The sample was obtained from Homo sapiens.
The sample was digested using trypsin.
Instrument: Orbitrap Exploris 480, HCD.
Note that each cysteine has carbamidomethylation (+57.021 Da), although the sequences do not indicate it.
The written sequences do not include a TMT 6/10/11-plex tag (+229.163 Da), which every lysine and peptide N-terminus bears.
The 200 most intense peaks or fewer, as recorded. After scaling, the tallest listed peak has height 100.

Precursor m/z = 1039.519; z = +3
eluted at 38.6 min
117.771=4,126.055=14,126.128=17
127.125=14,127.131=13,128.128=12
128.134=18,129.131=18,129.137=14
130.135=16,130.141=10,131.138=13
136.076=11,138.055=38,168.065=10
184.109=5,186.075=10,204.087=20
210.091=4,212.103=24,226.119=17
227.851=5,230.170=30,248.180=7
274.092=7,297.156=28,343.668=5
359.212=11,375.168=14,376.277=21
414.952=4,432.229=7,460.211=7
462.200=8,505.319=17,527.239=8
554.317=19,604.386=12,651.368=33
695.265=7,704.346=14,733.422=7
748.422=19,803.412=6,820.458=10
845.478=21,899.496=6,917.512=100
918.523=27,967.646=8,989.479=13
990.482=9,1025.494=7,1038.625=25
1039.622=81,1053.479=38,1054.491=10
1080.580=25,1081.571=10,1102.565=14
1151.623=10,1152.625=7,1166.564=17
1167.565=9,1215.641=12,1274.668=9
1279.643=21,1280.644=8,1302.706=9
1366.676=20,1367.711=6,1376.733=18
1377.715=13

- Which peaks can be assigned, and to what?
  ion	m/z
y1 +K	376.28
y2 +E	505.32
y3 +V	604.39
y4 +E	733.42
y5 +S	820.46
y6 +P	917.51
y7 +Y	1080.58
y8 +A	1151.62
y10 +PQ	1376.73
b1 +E	359.21
b4 +PTM[Oxidation]	704.35
b7 +YGE	1053.48
b8 +I	1166.56
b9 +L	1279.64
b10 +S	1366.68
y6-H2O	899.50
b5-CH4SO	803.41
b7-CH4SO	989.48
b8-CH4SO	1102.57
b9-CH4SO	1215.64
PN-CO internal	184.11
PN internal	212.10
PQ internal	226.12
PQA internal	297.16
PNY internal	375.17
SPNY internal	462.20
Imm-Y	136.08
intact tag	230.17
reporter	126.13
reporter	127.13
reporter	127.13
reporter	128.13
reporter	128.13
reporter	129.13
reporter	129.14
reporter	130.14
reporter	130.14
reporter	131.14
y6 isotope	918.52
b7-CH4SO isotope	990.48
b7 isotope	1054.49
y8 isotope	1152.63
b8 isotope	1167.57
b9 isotope	1280.64

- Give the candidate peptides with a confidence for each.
  EPTM[Oxidation]YGEILSPNYPQAYPSEVEK, 85% or EP[Oxidation]TMYGEILSPNYPQAYPSEVEK, 15%

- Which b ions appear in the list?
  b1, b4, b7, b8, b9 and b10.